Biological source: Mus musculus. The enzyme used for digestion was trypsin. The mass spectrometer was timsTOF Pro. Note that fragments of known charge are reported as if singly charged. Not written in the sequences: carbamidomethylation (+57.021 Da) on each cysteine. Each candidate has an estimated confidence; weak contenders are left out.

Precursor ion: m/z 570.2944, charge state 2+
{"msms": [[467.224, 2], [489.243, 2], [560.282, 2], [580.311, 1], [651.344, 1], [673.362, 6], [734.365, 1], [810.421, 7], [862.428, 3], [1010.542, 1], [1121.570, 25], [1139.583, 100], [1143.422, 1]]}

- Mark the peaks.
  489.243 y4 | 560.282 y5 +A | 673.362 y6 +L | 810.421 y7 +H | 1010.542 y8 +K(lac) | 467.224 b3 +EK(lac)H | 580.311 b4 +L | 651.344 b5 +A | 1139.583 parent

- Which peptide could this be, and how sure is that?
  EK(lac)HLAAENR
Certainty: 0.90
Close rivals: none in contention

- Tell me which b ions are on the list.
  b3, b4 and b5.

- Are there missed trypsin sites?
  Zero missed sites.